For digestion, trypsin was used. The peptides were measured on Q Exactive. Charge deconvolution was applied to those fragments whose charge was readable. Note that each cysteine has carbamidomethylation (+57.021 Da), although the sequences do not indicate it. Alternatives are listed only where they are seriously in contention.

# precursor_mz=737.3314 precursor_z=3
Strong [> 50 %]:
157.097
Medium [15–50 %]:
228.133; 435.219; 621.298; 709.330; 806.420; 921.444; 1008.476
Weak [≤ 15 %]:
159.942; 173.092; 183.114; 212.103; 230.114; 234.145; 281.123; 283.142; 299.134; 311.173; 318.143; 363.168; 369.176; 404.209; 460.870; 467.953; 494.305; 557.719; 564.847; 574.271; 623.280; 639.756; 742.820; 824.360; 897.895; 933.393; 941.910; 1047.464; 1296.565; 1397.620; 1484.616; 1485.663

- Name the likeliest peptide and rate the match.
  VGATSFYSTCQSN(+0.98)GKWSNSK - 98%

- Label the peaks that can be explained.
  157.097: b(2) | 173.092: internal AT | 212.103: internal GAT-H2O | 228.133: b(3) | 230.114: internal GAT | 234.145: y(2) | 311.173: b(4)-H2O | 435.219: y(4) | 621.298: y(5) | 742.820: y(13) 2+ | 806.420: y(7) | 824.360: y(14) 2+ | 897.895: y(15) 2+ | 921.444: y(8) | 1008.476: y(9) | 1047.464: y(19)-NH3 2+ | 1296.565: y(11) | 1397.620: y(12)

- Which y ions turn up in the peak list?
  y2, y4, y5, y7, y8, y9, y11, y12, y13, y14 and y15.